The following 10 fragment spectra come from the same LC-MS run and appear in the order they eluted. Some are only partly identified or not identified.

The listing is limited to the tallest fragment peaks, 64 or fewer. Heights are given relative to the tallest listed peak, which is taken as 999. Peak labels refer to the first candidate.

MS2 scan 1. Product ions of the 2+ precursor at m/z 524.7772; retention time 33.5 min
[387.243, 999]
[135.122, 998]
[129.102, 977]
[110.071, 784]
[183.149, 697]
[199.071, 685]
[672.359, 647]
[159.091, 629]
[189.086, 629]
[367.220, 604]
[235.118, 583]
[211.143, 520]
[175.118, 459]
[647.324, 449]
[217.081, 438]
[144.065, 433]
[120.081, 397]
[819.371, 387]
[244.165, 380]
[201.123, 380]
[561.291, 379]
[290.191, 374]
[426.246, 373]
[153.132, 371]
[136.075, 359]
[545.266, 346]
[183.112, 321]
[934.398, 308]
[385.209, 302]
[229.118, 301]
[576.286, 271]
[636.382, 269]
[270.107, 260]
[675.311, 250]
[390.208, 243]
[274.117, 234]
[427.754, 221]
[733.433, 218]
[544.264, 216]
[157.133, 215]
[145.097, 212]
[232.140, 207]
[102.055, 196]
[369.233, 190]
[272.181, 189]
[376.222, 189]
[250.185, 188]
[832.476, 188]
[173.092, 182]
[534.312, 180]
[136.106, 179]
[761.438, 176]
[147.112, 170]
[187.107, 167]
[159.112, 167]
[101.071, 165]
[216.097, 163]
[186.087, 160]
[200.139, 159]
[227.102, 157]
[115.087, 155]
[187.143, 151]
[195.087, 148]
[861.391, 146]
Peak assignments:
153.132: y1
290.191: y2
387.243: y3
534.312: y4
761.438: y6
832.476: y7
217.081: b2
135.122: y1-H2O
136.106: y1-NH3
272.181: y2-H2O
369.233: y3-H2O
199.071: b2-H2O
270.107: b3-H2O
189.086: a2
110.071: immonium H
120.081: immonium F
Peptide: DTANLFPHK[Label:13C(6)]
Conf.: 99%
Formula: C41[13C]6H71N13O14; Theoretical neutral mass: 1047.5445 Da; Mass error: -4.4 ppm; Share of listed intensity explained: 32%; Precursor neutral mass: 1047.540 Da

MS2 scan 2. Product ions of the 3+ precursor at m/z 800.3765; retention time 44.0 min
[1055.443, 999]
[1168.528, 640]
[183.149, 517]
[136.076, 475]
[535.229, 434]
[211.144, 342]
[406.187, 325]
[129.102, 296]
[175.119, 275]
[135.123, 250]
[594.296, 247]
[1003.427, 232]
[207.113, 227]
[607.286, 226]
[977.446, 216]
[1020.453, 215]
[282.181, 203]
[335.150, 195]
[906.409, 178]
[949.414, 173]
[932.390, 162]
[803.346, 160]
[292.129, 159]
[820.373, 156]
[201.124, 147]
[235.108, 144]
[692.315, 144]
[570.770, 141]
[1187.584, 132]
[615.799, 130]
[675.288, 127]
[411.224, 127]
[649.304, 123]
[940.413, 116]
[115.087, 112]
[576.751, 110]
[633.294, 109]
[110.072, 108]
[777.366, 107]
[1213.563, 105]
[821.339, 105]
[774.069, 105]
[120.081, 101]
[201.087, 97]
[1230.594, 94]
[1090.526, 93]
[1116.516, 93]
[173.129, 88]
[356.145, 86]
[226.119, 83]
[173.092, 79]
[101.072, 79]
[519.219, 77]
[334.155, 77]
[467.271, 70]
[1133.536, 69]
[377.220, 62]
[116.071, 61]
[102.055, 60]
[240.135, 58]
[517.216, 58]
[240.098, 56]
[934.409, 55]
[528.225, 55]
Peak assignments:
175.119: y1
335.150: y2
406.187: y3
535.229: y4
820.373: y6
949.414: y7
1020.453: y8
1133.536: y9
1230.594: y10
615.799: y10++
235.108: b2
940.413: b8
1055.443: b9
528.225: b9++
1168.528: b10
633.294: b11++
517.216: y4-H2O
803.346: y6-NH3
932.390: y7-NH3
1003.427: y8-NH3
1116.516: y9-NH3
1213.563: y10-NH3
607.286: y10-NH3++
519.219: b9-H2O++
207.113: a2
173.092: internal AE-CO
183.149: internal LP-CO
201.087: internal AE
211.144: internal LP
282.181: internal PLA
411.224: internal PLAE
102.055: immonium E
120.081: immonium F
136.076: immonium Y
Peptide: AYTGREFDDLPLAEQ[Deamidated]REAC[Carbamidomethyl]R selected as M+1
Conf.: 90%
Formula: C101H156N30O36S; Theoretical neutral mass: 2397.1019 Da; Share of listed intensity explained: 67%; Precursor neutral mass: 2398.108 Da (M+1 peak)

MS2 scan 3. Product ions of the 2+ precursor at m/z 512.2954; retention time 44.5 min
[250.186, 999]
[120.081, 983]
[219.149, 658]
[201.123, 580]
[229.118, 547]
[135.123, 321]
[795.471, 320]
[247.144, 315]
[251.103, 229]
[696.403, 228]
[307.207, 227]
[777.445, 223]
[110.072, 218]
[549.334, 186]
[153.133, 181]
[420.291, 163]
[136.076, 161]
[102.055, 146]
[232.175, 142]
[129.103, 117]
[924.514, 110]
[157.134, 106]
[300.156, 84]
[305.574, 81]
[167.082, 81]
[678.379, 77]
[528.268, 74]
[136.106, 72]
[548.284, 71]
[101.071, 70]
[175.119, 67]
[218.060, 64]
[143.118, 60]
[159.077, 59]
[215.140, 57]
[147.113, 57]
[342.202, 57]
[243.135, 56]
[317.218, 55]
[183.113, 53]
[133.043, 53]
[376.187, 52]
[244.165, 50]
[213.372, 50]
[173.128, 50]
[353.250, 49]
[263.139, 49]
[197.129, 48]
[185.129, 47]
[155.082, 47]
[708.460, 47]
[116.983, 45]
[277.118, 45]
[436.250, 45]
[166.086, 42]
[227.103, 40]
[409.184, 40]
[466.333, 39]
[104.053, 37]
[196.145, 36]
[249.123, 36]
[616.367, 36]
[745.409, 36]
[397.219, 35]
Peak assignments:
153.133: y1
250.186: y2
436.250: y4
549.334: y5
678.379: y6
777.445: y7
247.144: b2
135.123: y1-H2O
136.106: y1-NH3
232.175: y2-H2O
219.149: a2
300.156: internal LAD
342.202: internal VEL
102.055: immonium E
120.081: immonium F
Peptide: FVVELADPK[Label:13C(6)]
Conf.: 99%
Formula: C42[13C]6H76N10O14; Theoretical neutral mass: 1022.5744 Da; Mass error: +1.8 ppm; Share of listed intensity explained: 48%; Precursor neutral mass: 1022.576 Da

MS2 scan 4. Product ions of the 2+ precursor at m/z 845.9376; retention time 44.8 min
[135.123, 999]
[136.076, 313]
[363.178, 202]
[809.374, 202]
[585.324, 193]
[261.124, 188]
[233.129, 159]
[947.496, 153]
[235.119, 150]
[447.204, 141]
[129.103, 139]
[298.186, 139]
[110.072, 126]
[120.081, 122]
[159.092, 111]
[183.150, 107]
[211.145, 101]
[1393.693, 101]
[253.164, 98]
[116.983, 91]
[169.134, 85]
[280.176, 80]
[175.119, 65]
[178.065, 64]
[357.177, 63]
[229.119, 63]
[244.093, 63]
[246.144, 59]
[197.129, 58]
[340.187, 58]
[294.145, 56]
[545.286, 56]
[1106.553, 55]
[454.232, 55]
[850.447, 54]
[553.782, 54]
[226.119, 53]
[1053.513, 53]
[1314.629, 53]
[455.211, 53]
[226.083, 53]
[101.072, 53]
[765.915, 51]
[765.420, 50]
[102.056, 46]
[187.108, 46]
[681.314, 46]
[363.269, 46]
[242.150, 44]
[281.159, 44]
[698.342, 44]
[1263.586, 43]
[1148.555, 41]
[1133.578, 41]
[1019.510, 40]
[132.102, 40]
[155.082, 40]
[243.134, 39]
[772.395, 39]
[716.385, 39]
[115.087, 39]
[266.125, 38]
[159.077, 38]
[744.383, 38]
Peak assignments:
132.102: y1
246.144: y2
585.324: y5
850.447: y7
947.496: y8
1133.578: y9
1393.693: y11
298.186: b2
744.383: b5
1106.553: b8
553.782: b8++
229.119: y2-NH3
357.177: y3-H2O
280.176: b2-H2O
281.159: b2-NH3
716.385: a5
340.187: internal PIE
363.178: internal PHQ
447.204: internal PYW
454.232: internal PIEN
681.314: internal PYWPH
809.374: internal PYWPHQ
101.072: immonium Q
102.056: immonium E
110.072: immonium H
136.076: immonium Y
159.092: immonium W
Peptide: K[Label:13C(6)]YPYWPHQPIENL
Conf.: 99%
Formula: C76[13C]6H113N19O20; Theoretical neutral mass: 1689.8611 Da; Mass error: -0.2 ppm; Share of listed intensity explained: 42%; Precursor neutral mass: 1689.861 Da

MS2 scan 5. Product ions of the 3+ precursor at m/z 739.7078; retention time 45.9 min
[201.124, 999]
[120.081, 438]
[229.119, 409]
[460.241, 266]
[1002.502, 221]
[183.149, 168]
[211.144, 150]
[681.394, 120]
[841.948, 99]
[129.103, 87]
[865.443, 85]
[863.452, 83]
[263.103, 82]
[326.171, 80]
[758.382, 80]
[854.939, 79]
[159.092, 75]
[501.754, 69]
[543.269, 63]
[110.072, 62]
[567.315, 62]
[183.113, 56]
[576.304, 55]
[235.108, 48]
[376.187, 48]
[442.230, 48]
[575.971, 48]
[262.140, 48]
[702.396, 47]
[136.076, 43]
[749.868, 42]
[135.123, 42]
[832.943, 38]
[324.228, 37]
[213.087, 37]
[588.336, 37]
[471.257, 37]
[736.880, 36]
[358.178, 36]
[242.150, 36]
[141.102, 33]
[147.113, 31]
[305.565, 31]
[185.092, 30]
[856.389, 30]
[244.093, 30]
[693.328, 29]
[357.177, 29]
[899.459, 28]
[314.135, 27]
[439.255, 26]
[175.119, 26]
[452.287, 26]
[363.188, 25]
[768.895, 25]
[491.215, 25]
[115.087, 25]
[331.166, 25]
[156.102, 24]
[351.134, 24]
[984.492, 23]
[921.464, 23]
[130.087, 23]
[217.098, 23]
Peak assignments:
147.113: y1
262.140: y2
363.188: y3
460.241: y4
588.336: y5
865.443: y8
1002.502: y9
501.754: y9++
758.382: y13++
863.452: y15++
229.119: b2
376.187: b3
491.215: b4
129.103: y1-H2O
130.087: y1-NH3
442.230: y4-H2O
984.492: y9-H2O
693.328: y12-NH3++
749.868: y13-NH3++
854.939: y15-NH3++
358.178: b3-H2O
201.124: a2
183.149: internal PI-CO
185.092: internal DP-CO
211.144: internal PI
213.087: internal DP
235.108: internal FD-CO
263.103: internal FD
314.135: internal PTD
324.228: internal PII
326.171: internal DPI
439.255: internal DPII
110.072: immonium H
120.081: immonium F
136.076: immonium Y
Peptide: DLFDPIIQ[Deamidated]DRHGGYKPTDK selected as M+1
Conf.: 90%
Formula: C99H150N26O32; Theoretical neutral mass: 2215.0909 Da; Share of listed intensity explained: 77%; Precursor neutral mass: 2216.102 Da (M+1 peak)

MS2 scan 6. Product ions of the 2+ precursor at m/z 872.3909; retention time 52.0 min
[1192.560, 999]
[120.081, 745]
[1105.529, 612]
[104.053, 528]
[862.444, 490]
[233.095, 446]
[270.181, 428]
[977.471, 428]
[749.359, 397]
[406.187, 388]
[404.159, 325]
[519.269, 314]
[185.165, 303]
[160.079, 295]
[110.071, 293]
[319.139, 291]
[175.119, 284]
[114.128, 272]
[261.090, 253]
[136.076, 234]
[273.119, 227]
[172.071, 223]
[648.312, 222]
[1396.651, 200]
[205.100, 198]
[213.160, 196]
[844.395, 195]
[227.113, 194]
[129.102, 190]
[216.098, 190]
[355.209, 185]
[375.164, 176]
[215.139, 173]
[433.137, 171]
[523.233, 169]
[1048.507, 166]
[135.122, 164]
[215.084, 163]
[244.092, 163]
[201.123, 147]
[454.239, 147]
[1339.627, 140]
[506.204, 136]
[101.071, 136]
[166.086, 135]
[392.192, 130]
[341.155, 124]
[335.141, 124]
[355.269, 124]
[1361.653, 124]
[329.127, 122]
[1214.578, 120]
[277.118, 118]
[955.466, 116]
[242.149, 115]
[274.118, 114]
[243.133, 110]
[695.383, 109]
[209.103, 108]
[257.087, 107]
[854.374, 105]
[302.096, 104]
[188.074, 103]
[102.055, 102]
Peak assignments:
227.113: y2
341.155: y3
454.239: y4
695.383: y6
955.466: y8
261.090: b2
433.137: b4
209.103: y2-H2O
233.095: a2
101.071: immonium Q
102.055: immonium E
104.053: immonium M
110.071: immonium H
Peptide: MEGDLNEMEIQLNHA
Conf.: 90%
Formula: C71H114N20O27S2; Theoretical neutral mass: 1742.7604 Da; Mass error: +3.9 ppm; Share of listed intensity explained: 18%; Precursor neutral mass: 1742.767 Da

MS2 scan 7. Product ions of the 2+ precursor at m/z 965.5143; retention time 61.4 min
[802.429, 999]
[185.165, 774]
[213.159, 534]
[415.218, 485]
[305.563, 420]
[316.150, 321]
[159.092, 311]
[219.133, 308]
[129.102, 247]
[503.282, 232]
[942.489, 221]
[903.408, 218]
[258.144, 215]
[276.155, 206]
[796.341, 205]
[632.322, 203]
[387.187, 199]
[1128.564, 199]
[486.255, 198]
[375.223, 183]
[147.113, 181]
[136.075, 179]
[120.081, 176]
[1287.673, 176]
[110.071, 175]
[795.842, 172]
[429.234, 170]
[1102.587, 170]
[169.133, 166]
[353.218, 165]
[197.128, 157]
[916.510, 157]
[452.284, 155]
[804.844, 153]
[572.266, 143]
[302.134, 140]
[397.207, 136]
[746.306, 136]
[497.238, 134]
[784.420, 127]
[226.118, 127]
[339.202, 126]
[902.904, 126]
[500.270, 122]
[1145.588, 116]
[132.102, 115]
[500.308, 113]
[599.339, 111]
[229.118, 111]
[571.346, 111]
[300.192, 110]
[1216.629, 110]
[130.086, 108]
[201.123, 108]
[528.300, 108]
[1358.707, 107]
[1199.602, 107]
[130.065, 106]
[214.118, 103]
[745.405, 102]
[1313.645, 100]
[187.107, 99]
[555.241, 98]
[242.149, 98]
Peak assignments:
147.113: y1
276.155: y2
375.223: y3
1145.588: y9
1216.629: y10
213.159: b2
300.192: b3
415.218: b4
528.300: b5
599.339: b6
784.420: b8
129.102: y1-H2O
130.086: y1-NH3
258.144: y2-H2O
486.255: y4-H2O
942.489: y8-NH3
1128.564: y9-NH3
1199.602: y10-NH3
1313.645: y11-NH3
397.207: b4-H2O
185.165: a2
500.308: a5
571.346: a6
302.134: internal VSD
316.150: internal SDI
387.187: internal SDIA
159.092: immonium W
Peptide: LVSDIANAWRGLEQ[Deamidated]VEK selected as M+1
Conf.: 90%
Formula: C85H137N23O28; Theoretical neutral mass: 1928.0003 Da; Share of listed intensity explained: 46%; Precursor neutral mass: 1929.014 Da (M+1 peak)

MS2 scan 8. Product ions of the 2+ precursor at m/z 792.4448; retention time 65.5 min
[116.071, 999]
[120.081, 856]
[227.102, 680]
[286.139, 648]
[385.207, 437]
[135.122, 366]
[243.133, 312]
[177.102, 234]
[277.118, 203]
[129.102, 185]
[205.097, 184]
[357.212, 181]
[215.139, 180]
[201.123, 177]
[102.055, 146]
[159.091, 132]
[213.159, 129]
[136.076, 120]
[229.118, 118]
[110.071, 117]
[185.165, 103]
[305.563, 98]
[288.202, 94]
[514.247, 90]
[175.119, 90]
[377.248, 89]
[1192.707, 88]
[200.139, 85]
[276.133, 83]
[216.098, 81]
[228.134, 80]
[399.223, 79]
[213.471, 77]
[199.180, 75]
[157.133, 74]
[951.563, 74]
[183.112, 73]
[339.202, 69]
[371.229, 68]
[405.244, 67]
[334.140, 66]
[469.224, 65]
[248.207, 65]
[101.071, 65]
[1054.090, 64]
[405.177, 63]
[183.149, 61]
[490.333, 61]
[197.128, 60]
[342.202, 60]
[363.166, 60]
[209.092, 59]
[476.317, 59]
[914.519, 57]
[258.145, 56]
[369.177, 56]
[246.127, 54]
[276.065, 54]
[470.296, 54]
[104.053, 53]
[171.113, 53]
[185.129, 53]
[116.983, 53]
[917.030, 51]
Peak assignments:
116.071: y1
248.207: b2
377.248: b3
490.333: b4
951.563: b8
1192.707: b11
227.102: y2-H2O
276.133: internal AGF
334.140: internal GFE
342.202: internal EIV
363.166: internal TNF
405.177: internal AGFE
476.317: internal K[Label:13C(6)]EIV
102.055: immonium E
120.081: immonium F
Peptide: LK[Label:13C(6)]EIVTNFLAGFEP
Conf.: 70%
Precursor neutral mass: 1582.875 Da

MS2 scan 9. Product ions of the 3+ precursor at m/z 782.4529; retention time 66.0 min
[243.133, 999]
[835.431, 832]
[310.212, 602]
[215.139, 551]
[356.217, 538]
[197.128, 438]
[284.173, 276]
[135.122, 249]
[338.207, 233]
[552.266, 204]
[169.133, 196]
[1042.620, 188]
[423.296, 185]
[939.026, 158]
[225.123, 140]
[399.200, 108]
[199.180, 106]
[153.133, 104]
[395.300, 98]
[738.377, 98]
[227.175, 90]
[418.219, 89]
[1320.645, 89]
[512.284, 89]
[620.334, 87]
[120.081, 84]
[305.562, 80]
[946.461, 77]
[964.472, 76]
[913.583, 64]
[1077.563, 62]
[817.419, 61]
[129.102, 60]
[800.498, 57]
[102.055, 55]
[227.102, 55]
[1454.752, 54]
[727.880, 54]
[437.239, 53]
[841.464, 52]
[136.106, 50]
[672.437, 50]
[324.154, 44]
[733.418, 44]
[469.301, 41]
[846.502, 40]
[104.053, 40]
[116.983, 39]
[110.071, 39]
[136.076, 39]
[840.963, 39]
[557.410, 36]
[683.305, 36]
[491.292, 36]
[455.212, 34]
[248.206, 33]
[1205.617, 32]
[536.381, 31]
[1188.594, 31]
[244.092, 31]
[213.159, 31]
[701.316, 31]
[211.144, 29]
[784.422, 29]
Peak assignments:
153.133: y1
284.173: y2
399.200: y3
512.284: y4
738.377: y6
835.431: y7
418.219: y7++
964.472: y8
1077.563: y9
1205.617: y10
1320.645: y11
1454.752: y12
727.880: y12++
784.422: y13++
840.963: y14++
939.026: y16++
243.133: b2
356.217: b3
469.301: b4
135.122: y1-H2O
136.106: y1-NH3
817.419: y7-H2O
946.461: y8-H2O
1188.594: y10-NH3
225.123: b2-H2O
338.207: b3-H2O
102.055: a1
215.139: a2
169.133: internal PV-CO
197.128: internal PV
199.180: internal LL-CO
211.144: internal LP
213.159: internal VL
227.102: internal EP
227.175: internal LL
244.092: internal DQ
248.206: internal IK[Label:13C(6)]
310.212: internal LPV
324.154: internal EPP
423.296: internal LLPV
437.239: internal LEPP
455.212: internal PEID
491.292: internal IK[Label:13C(6)]DQ
552.266: internal PPEID
557.410: internal PVLIK[Label:13C(6)]
672.437: internal PVLIK[Label:13C(6)]D
683.305: internal PPEIDM
104.053: immonium M
841.464: y14++ isotope
Peptide: ELLLPVLIK[Label:13C(6)]DQLEPPEIDMK[Label:13C(6)]
Conf.: 99%
Formula: C95[13C]12H181N23O32S; Theoretical neutral mass: 2344.3366 Da; Mass error: +0.1 ppm; Share of listed intensity explained: 89%; Precursor neutral mass: 2344.337 Da

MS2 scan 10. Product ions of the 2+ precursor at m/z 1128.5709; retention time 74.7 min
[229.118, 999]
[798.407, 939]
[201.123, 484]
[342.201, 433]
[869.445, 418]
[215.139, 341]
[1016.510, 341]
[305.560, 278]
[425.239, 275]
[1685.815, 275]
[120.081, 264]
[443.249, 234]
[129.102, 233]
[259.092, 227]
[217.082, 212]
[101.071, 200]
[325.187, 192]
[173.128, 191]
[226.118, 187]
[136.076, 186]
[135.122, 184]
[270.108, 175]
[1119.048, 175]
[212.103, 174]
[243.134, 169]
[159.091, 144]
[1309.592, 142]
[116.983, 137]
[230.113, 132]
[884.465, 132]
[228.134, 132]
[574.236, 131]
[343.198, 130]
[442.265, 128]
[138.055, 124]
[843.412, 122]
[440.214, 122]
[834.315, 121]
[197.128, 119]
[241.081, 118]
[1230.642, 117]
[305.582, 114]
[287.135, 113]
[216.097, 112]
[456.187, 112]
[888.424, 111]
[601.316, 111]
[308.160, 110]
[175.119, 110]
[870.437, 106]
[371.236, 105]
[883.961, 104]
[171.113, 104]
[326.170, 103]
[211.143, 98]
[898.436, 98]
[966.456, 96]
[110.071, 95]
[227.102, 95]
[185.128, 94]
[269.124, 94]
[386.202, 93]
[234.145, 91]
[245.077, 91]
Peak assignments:
371.236: y3
798.407: y7
869.445: y8
1016.510: y9
1230.642: y11
1685.815: y15
843.412: y15++
229.118: b2
342.201: b3
443.249: b4
135.122: y1-H2O
898.436: y16-H2O++
425.239: b4-H2O
201.123: a2
197.128: internal LT-H2O
212.103: internal TQ-H2O
215.139: internal LT
216.097: internal TN
226.118: internal QP
230.113: internal TQ
270.108: internal PGD
325.187: internal LTQ-H2O
343.198: internal LTQ
456.187: internal PGDW
101.071: immonium Q
120.081: immonium F
159.091: immonium W
Peptide: DLLTQPGDWTLFAPTNDAFK[Label:13C(6)]
Conf.: 90%
Formula: C98[13C]6H152N24O32; Theoretical neutral mass: 2255.1206 Da; Mass error: +3.0 ppm; Share of listed intensity explained: 60%; Precursor neutral mass: 2255.127 Da

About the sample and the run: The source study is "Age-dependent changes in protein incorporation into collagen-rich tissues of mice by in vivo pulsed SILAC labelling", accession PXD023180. Material from Mus musculus was analysed. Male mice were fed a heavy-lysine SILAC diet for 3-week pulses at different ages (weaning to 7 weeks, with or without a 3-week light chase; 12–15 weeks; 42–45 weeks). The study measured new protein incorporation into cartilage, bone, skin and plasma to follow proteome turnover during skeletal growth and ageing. Recorded for this sample: treatment: pulsed SILAC heavy lysine diet. The digestion used trypsin. The method of fragmentation was HCD.